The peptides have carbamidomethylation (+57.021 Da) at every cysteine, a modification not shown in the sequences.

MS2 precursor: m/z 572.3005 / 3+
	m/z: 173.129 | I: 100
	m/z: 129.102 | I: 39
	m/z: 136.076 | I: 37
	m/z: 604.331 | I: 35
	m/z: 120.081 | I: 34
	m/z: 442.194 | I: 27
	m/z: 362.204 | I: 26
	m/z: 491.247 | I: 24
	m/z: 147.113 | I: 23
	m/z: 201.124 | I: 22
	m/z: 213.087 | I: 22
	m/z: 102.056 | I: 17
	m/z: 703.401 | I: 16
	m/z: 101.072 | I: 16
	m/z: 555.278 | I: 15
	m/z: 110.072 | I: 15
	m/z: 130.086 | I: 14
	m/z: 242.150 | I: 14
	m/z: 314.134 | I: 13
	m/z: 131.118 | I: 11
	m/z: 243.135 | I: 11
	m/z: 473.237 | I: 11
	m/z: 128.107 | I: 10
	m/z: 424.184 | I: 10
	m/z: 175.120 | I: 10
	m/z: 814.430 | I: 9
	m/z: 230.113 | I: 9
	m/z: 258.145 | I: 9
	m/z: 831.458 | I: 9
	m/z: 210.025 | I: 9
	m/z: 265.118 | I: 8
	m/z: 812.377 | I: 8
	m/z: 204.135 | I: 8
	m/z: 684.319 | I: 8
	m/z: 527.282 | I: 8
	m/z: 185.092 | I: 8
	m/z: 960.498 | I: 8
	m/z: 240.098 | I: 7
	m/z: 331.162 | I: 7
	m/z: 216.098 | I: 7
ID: SIPDTQLEQVIESQK
Est. probability: 99%
Mods: none
Elemental formula: C73H123N19O28
Monoisotopic mass: 1713.8785 Da
Precursor mass error: +0.7 ppm
Cleavages seen: 9 of 14
Source protein: Long-chain-fatty-acid--CoA ligase ACSBG2 (ACSBG2, Q5FVE4)
Location: 206-220
Observed mass: 1713.880 Da
Fragment matches: y1 +K 147.113, y3 +SQ 362.204, y4 +E 491.247, y5 +I 604.331, y6 +V 703.401, y7 +Q 831.458, y8 +E 960.498, y14^2+ 814.430, b2 +SI 201.124, y1-H2O 129.102, y1-NH3 130.086, y2-NH3 258.145, y4-H2O 473.237, a2 173.129, int(PD-CO) 185.092, int(PD) 213.087, int(SQ) 216.098, int(TQ) 230.113, int(QL) 242.150, int(LE) 243.135, int(PDT) 314.134, int(PDTQ) 442.194, int(PDTQL) 555.278, int(PDTQLE) 684.319, immonium Q 101.072, immonium E 102.056

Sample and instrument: organism=Homo sapiens. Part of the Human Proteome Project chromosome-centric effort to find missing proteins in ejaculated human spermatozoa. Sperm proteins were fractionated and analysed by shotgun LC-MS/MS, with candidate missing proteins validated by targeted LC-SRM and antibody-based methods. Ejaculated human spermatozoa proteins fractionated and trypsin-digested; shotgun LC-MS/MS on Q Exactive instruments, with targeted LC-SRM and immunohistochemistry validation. Recorded for this sample: material: ejaculated spermatozoa. Peptides were produced with trypsin as the protease. Fragmentation was done with HCD.